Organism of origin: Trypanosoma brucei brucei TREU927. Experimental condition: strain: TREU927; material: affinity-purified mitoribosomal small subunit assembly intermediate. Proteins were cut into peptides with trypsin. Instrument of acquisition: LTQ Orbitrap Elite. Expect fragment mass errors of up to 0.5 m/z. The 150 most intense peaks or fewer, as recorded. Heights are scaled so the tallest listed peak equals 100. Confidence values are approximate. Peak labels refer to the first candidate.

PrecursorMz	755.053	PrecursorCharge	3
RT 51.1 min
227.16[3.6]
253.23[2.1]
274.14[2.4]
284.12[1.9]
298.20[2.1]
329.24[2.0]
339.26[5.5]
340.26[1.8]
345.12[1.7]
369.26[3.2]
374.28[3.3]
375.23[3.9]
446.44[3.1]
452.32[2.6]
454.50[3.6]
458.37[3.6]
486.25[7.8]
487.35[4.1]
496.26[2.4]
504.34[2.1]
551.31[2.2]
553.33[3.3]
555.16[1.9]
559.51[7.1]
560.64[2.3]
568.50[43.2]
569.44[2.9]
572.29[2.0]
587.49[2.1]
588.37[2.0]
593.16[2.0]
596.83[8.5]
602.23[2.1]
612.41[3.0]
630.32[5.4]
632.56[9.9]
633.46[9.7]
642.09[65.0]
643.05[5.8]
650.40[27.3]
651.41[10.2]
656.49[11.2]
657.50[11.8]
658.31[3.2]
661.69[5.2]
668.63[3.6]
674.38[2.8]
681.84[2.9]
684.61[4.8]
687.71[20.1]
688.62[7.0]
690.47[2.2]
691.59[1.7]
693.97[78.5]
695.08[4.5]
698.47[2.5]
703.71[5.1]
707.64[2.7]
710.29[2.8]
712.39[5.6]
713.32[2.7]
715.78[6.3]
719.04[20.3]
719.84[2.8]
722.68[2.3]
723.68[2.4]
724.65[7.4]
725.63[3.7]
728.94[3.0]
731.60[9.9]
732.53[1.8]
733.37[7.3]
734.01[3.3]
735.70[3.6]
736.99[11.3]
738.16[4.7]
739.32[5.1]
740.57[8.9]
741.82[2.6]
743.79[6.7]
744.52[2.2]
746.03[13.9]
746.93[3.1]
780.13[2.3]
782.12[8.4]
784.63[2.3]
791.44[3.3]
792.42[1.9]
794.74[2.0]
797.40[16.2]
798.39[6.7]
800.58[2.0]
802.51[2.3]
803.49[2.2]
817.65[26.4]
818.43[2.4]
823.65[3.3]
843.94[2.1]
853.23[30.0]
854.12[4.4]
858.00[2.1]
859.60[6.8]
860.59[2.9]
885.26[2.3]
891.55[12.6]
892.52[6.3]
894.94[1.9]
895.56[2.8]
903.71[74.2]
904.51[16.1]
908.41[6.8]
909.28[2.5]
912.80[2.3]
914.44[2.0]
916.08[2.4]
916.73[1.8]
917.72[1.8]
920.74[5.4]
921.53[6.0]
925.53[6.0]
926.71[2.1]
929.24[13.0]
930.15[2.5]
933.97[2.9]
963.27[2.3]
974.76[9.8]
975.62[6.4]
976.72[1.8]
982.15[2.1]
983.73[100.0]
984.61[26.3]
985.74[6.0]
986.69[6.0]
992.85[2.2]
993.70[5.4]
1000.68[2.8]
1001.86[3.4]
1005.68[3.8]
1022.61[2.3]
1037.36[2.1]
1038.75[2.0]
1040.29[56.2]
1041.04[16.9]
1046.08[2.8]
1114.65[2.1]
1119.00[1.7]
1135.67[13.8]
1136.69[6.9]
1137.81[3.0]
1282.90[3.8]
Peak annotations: 891.55 [y_8] | 632.56 [y_11++ +LMK] | 782.12 [y_14++ +DAL] | 817.65 [y_15++ +A] | 853.23 [y_16++ +A] | 903.71 [y_17++ +T] | 983.73 [y_18++ +C[+57.0215]] | 1040.29 [y_19++ +L] | 693.97 [y_19+++] | 731.60 [y_20+++ +L] | 298.20 [b_3 +ALL] | 458.37 [b_4 +C[+57.0215]] | 630.32 [b_6 +TA] | 892.52 [y_8 M+1]
Matches:
#1 ALLC[+57.0215]TAADALLMKPSVC[+57.0215]ATEK | 99%
Modified residues: carbamidomethylation on C4 and carbamidomethylation on C17 | Molecular formula: C96H167N25O31S3 | Theoretical neutral mass: 2262.1422 Da | Intensity explained: 36% | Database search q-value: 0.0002 | Protein: Uncharacterized protein (Tb09.160.5120, Q38EN9) | Protein positions: 75-95 | Organism: Trypanosoma brucei | Observed mass: 2262.137 Da